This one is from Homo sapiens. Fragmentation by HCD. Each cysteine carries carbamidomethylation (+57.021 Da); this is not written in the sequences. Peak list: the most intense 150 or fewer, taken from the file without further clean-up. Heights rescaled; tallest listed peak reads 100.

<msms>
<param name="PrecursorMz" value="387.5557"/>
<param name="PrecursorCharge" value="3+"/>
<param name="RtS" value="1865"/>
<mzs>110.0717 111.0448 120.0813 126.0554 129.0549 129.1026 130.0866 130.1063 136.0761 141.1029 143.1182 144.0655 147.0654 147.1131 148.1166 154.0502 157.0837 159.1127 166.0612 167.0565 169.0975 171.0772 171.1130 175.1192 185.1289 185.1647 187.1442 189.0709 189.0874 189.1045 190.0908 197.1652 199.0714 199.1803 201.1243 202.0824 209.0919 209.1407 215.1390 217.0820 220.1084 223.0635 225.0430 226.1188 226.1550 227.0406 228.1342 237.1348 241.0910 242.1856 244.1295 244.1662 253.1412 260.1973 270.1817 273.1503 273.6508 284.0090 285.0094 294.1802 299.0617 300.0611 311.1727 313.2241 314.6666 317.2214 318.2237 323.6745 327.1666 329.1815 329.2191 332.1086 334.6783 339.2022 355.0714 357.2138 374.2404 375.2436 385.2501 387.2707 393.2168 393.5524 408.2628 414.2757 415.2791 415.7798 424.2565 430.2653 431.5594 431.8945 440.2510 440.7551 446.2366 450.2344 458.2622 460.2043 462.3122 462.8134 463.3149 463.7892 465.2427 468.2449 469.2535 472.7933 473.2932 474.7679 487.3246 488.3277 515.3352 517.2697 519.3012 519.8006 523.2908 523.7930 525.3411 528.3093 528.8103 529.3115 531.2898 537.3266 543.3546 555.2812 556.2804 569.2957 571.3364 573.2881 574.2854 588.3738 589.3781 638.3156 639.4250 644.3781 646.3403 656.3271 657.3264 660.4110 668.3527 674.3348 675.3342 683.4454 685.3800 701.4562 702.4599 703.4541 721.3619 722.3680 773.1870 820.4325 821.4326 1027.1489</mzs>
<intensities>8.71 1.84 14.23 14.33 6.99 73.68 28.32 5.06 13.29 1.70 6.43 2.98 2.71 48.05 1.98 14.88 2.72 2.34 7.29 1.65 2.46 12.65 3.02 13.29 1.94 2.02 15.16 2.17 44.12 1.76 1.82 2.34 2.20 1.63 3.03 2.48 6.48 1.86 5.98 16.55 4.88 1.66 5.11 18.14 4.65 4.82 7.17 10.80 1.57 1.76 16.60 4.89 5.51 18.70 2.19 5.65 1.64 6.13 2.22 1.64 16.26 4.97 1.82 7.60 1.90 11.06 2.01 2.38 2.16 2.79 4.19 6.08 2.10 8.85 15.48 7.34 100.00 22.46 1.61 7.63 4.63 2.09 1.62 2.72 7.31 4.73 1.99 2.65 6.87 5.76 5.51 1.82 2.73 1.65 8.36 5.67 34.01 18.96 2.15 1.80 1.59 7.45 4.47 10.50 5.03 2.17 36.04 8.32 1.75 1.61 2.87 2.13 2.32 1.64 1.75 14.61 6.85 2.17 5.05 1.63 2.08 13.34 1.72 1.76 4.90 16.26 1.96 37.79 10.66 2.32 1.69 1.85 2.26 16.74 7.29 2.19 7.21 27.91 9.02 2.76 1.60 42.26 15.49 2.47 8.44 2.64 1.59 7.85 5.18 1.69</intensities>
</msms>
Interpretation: SEDKLTIGGIK
Confidence: 99%
Other contenders: none
PTMs: none
Molecular formula: C50H89N13O18
Theoretical neutral mass: 1159.6449 Da
Mass error: +0.4 ppm
Cleavages seen: 9 of 10
Protein: Napsin-A (NAPSA, O96009)
Observed mass: 1159.645 Da
What each peak is:
- 147.1131: y1
- 260.1973: y2
- 317.2214: y3
- 159.1127: y3++
- 374.2404: y4
- 487.3246: y5
- 244.1662: y5++
- 588.3738: y6
- 701.4562: y7
- 415.2791: y8++
- 472.7933: y9++
- 217.0820: b2
- 332.1086: b3
- 460.2043: b4
- 573.2881: b5
- 674.3348: b6
- 129.1026: y1-H2O
- 130.0866: y1-NH3
- 242.1856: y2-H2O
- 357.2138: y4-NH3
- 683.4454: y7-H2O
- 463.7892: y9-H2O++
- 528.3093: y10-H2O++
- 199.0714: b2-H2O
- 555.2812: b5-H2O
- 656.3271: b6-H2O
- 189.0874: a2
- 646.3403: a6
- 143.1182: int. IG-CO
- 171.1130: int. IG
- 187.1442: int. LT-CO
- 215.1390: int. LT
- 228.1342: int. IGG
- 244.1295: int. DK
- 329.1815: int. TIGG
- 458.2622: int. DKLT
- 130.1063: y1-H2O isotope
- 148.1166: y1 isotope
- 190.0908: a2 isotope
- 318.2237: y3 isotope
- 375.2436: y4 isotope
- 415.7798: y8++ isotope
- 473.2932: y9++ isotope
- 488.3277: y5 isotope
- 528.8103: y10-H2O++ isotope
- 529.3115: y10-H2O++ 2nd isotope
- 556.2804: b5-H2O isotope
- 589.3781: y6 isotope
- 657.3264: b6-H2O isotope
- 675.3342: b6 isotope
- 702.4599: y7 isotope